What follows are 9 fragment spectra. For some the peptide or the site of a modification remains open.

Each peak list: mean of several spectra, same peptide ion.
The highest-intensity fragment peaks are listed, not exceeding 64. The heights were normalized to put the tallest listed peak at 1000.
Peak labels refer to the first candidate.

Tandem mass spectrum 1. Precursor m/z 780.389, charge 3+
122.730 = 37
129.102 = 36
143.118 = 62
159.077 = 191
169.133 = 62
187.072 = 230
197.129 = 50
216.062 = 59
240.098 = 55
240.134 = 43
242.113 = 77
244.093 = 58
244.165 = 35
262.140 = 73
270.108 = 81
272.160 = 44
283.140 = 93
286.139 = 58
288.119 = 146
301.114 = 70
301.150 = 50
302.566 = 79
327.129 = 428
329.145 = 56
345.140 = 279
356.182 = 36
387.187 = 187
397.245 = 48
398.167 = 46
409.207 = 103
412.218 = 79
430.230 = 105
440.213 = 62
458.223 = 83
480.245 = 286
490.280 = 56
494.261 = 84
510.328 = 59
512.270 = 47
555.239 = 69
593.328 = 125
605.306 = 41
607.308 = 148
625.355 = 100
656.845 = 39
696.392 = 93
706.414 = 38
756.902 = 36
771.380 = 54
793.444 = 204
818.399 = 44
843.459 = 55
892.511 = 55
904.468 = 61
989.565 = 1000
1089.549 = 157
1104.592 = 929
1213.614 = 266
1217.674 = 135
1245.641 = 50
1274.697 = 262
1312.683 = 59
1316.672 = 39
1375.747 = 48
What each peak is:
ion	m/z
b3	286.14
y11^2	607.31
y12^2	656.85
y14^2	756.90
y7	818.40
y11	1213.61
y12	1312.68
Proposed peptide: DGISYT[+43.0058]FSIVPNALGKDDEVR
Reliability: good
Matched intensity: 8%; Source protein: Formate acetyltransferase 1 (pflB, P09373); Protein's organism: Escherichia coli

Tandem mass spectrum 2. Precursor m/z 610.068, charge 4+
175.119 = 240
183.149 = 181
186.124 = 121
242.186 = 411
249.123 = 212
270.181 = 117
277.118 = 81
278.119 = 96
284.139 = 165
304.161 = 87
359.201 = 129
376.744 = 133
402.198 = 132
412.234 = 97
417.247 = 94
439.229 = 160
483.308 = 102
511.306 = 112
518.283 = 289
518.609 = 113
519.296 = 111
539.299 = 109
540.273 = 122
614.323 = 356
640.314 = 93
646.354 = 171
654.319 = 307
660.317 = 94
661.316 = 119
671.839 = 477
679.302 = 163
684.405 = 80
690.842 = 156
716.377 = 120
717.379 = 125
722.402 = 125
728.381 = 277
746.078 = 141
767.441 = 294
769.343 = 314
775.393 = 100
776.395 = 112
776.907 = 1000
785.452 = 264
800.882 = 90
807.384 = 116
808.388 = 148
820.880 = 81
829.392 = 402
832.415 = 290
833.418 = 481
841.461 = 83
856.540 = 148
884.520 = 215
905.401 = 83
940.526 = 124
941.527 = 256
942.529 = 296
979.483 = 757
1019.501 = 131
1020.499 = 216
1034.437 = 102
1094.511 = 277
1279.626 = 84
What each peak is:
ion	m/z
y1	175.12
a2	242.19
b2	270.18
internal TGKD	402.20
internal KPW	412.23
y3	439.23
internal VKPW	511.31
y4	540.27
y11^2	640.31
y5	654.32
internal PWVGGY	660.32
y12^2	690.84
y6	769.34
y14^2	800.88
y15-NH3^2	820.88
y15^2	829.39
y8	979.48
y18^2	1020.50
y9	1094.51
y11	1279.63
Proposed peptide: [+57.0215]-LVKPWVGGYTGKDPLDNTYTR
Reliability: fair
Other contenders: LVK[+57.0215]PWVGGYTGKDPLDNTYTR (speculative)
Positional isomers that this scan does not fully resolve.
Source protein: Periplasmic oligopeptide-binding protein OppA (oppA, P23843); Protein's organism: Escherichia coli

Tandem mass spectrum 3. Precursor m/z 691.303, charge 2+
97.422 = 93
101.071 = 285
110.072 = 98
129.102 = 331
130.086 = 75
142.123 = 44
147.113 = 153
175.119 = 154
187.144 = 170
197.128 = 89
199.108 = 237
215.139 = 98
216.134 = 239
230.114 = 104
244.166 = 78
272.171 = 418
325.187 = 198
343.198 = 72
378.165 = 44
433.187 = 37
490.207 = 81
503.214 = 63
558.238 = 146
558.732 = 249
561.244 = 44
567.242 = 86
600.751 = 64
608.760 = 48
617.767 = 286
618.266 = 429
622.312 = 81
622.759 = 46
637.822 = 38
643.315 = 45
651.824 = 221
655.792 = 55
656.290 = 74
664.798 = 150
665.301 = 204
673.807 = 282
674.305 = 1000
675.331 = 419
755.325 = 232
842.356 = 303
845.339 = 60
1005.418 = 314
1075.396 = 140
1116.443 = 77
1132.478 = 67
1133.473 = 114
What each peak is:
ion	m/z
Imm-Q	101.07
Imm-H	110.07
y1-H2O	129.10
y1-NH3	130.09
y1	147.11
a2	187.14
b2-H2O	197.13
b2	215.14
b3-H2O	325.19
b3	343.20
b11-NH3^2	558.24
b11	1132.48
Proposed peptide: LTQYSHGAGC[+57.0215]GCK
Reliability: good
Matched intensity: 21%; Source protein: Selenide, water dikinase (selD, P16456); Protein's organism: Escherichia coli

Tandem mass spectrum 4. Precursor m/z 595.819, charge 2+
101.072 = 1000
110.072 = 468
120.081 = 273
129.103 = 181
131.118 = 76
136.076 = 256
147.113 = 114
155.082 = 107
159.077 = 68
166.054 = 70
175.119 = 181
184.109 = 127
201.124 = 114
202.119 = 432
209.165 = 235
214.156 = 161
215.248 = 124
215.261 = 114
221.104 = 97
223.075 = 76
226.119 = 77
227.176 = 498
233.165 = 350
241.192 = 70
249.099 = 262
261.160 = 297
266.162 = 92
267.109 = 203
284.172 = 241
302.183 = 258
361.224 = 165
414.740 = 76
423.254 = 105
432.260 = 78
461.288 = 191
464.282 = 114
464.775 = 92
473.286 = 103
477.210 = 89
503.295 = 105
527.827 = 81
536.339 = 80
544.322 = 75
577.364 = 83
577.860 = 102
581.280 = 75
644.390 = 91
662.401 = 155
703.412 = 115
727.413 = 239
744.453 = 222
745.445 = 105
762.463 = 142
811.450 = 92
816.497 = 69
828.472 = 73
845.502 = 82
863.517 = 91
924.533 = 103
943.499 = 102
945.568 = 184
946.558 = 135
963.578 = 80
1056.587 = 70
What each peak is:
ion	m/z
Imm-H	110.07
y1-H2O	129.10
y1	147.11
b2-H2O	249.10
y2-H2O	266.16
b2	267.11
y2	284.17
b4-H2O	477.21
y6	811.45
y7	924.53
Proposed peptide: EHLDWLLHK
Reliability: firm
Matched intensity: 18%

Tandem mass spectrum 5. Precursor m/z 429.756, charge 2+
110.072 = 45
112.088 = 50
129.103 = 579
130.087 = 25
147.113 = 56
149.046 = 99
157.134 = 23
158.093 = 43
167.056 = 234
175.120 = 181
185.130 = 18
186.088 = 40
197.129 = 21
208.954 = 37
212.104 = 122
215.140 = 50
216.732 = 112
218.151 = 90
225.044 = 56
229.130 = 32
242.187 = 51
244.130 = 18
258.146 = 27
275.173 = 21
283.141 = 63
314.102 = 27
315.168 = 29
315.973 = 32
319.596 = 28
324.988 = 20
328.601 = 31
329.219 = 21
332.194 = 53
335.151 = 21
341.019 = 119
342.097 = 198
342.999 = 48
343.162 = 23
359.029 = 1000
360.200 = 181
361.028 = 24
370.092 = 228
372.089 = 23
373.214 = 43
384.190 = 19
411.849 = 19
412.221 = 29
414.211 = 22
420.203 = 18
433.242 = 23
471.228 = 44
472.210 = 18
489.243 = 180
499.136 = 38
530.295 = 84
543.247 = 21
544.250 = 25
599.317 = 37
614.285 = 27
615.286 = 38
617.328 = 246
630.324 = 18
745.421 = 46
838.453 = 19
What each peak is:
ion	m/z
y1-H2O	129.10
y1-NH3	130.09
y1	147.11
b2	242.19
y2-NH3	258.15
y2	275.17
b3	329.22
y7^2	373.21
y4	433.24
y5	530.30
y6-H2O	599.32
y6	617.33
y7	745.42
Proposed peptide: IKSPSAQK
Reliability: good
Matched intensity: 24%; Source protein: Trifunctional NAD biosynthesis/regulator protein NadR (nadR, P27278); Protein's organism: Escherichia coli

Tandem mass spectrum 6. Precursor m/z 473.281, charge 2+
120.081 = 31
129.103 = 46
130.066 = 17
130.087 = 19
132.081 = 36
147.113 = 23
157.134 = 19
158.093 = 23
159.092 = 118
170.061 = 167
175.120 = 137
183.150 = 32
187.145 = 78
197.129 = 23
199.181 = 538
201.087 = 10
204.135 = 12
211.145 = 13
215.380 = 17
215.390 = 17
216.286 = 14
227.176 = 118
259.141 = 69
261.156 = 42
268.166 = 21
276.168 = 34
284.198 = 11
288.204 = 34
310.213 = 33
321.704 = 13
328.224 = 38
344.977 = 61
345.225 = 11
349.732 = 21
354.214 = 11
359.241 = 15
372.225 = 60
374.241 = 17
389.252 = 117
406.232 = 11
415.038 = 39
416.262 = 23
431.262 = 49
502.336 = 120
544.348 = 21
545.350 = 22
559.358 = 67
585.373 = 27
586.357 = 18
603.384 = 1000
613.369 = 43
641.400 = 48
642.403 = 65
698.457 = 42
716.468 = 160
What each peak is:
ion	m/z
y1-NH3	158.09
y1	175.12
a2	199.18
b2	227.18
b3	284.20
y2	288.20
internal ITL-H2O	310.21
internal ITL	328.22
y3-NH3	372.23
y3	389.25
y4	502.34
Proposed peptide: LIGC[+57.0215]ITLR
Reliability: firm
Matched intensity: 32%

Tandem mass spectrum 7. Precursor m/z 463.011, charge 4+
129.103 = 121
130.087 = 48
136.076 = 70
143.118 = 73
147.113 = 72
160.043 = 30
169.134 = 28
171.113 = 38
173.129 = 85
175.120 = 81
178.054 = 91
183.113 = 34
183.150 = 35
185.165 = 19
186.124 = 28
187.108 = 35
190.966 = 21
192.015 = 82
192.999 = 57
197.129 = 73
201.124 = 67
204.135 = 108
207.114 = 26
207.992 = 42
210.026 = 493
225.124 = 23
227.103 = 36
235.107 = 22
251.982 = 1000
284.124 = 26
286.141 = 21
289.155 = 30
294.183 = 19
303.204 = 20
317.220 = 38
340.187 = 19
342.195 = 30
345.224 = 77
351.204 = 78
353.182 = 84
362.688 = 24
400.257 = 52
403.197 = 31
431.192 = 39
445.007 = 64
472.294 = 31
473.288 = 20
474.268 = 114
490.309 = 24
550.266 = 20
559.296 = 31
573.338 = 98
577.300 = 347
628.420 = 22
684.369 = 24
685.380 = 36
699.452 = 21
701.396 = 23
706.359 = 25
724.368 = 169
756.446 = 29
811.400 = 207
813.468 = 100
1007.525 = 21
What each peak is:
ion	m/z
y1-H2O	129.10
y1-NH3	130.09
Imm-Y	136.08
y1	147.11
y2-H2O	186.12
y2-NH3	187.11
y2	204.14
b5-NH3^2	294.18
y3	317.22
b6-NH3^2	351.20
b4-H2O	473.29
b4-NH3	474.27
b13^2	685.38
b6-NH3	701.40
Proposed peptide: KLF[+0.9840]TLNTGHAITAYLGK
Reliability: good
Matched intensity: 16%; Source protein: Mannitol-1-phosphate 5-dehydrogenase (mtlD, P09424); Protein's organism: Escherichia coli

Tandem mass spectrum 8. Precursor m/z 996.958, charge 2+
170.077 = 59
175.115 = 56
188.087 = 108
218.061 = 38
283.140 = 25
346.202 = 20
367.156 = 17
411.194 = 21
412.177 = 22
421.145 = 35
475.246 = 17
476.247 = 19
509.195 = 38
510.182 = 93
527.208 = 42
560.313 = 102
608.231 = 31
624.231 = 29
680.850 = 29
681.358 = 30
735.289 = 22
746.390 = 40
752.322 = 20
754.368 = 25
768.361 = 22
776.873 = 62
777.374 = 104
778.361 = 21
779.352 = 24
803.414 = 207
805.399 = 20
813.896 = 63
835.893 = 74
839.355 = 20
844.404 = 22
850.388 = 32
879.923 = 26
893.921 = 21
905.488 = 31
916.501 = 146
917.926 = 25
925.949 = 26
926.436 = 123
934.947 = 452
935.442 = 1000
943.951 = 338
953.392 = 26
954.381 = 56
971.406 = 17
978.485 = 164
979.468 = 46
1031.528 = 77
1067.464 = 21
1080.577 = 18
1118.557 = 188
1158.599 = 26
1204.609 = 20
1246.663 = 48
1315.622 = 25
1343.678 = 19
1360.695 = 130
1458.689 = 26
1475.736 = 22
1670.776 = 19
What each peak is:
ion	m/z
y5	560.31
y12^2	680.85
y12^2 M+1	681.36
y6	746.39
y7	803.41
y8	916.50
y9	1031.53
y10	1118.56
y11	1246.66
y12-NH3	1343.68
y12	1360.70
y13-NH3	1458.69
y13	1475.74
Proposed peptide: [+58.0055]-QAMEDNKSDIGWGSQIR
Reliability: firm
Matched intensity: 22%; Source protein: Peptide chain release factor RF2 (prfB, P07012); Protein's organism: Escherichia coli

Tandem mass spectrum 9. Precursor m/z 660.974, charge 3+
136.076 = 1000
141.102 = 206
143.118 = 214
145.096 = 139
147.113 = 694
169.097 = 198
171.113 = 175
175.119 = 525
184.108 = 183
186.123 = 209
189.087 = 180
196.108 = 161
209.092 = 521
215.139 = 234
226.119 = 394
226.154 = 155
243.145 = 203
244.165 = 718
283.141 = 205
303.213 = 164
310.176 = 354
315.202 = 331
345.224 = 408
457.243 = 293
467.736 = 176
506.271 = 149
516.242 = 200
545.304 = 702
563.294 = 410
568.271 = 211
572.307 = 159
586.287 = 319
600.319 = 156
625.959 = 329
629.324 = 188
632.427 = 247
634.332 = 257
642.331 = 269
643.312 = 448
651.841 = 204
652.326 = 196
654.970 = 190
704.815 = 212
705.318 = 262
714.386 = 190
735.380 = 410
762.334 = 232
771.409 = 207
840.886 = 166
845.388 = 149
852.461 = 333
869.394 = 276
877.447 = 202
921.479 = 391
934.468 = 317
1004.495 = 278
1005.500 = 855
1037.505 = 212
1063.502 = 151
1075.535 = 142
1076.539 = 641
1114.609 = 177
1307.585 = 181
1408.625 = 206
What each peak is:
ion	m/z
Imm-Y	136.08
y1	147.11
b2-NH3	226.12
b2	243.15
y2	310.18
y3	457.24
y4-H2O	568.27
b5	572.31
y4	586.29
prec-H2O^3	654.97
y10^2	705.32
Proposed peptide: NKSEITDEEYK[+58.0055]EFYK
Reliability: good
Matched intensity: 22%; Source protein: Chaperone protein HtpG (htpG, P0A6Z3); Protein's organism: Escherichia coli

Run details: The sample was prepared from Escherichia coli. Method used for fragmentation: HCD.